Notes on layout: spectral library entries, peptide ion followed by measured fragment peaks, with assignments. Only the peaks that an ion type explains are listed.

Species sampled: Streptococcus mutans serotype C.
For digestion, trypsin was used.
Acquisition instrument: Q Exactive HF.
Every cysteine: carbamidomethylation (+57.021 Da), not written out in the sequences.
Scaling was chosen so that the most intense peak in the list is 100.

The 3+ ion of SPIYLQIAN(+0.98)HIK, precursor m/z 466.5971
(101.071, 37) (immonium Q), (110.071, 36) (immonium H), (129.102, 49) (y1-H2O), (130.086, 23) (y1-NH3), (136.076, 100) (immonium Y), (147.112, 8) (y1)
(157.097, 21) (a2), (185.091, 11) (b2), (260.194, 7) (y2), (280.164, 9) (b3-H2O), (298.175, 32) (b3), (324.128, 23) (internal-AN(+0.98)H)
(374.209, 11) (internal-PIY), (397.256, 25) (y3), (433.242, 9) (a4), (437.214, 27) (internal-IAN(+0.98)H), (461.239, 39) (b4), (487.290, 9) (internal-PIYL)
(494.274, 7) (y4-H2O), (512.281, 26) (y4), (546.331, 10) (a5), (574.325, 30) (b5), (583.318, 52) (y5), (696.398, 28) (y6)
(702.383, 13) (b6), (807.432, 8) (y7-NH3)
Certainty: 99%

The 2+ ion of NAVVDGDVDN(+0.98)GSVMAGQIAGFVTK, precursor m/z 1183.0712
(186.087, 45) (b2), (248.162, 9) (y2), (257.159, 8) (a3), (268.129, 7) (b3-NH3), (285.155, 100) (b3), (347.230, 6) (y3)
(384.225, 8) (b4), (387.150, 12) (internal-VDGD), (551.319, 30) (y5), (622.356, 40) (y6), (671.294, 6) (b7), (735.439, 12) (y7)
(920.513, 41) (y9), (991.551, 28) (y10), (1122.596, 41) (y11), (1221.679, 9) (y12), (1308.689, 7) (y13), (1365.727, 35) (y14)
(1480.761, 39) (y15), (1595.788, 52) (y16), (1694.823, 12) (y17), (1981.879, 8) (y20), (2080.961, 8) (y21)
Certainty: 98%

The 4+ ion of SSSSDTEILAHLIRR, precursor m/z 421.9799
(147.076, 67) (a2), (157.060, 9) (b2-H2O), (175.072, 45) (b2), (175.119, 59) (y1), (209.104, 8) (internal-AH), (217.082, 7) (internal-DT)
(339.214, 9) (y5-NH3(2+)), (347.728, 25) (y5(2+)), (383.246, 48) (y6(2+)), (439.787, 100) (y7(2+)), (496.329, 61) (y8(2+)), (540.362, 10) (y4-NH3)
(560.848, 27) (y9(2+)), (611.373, 24) (y10(2+)), (668.888, 12) (y11(2+)), (712.403, 12) (y12(2+))
Certainty: 99%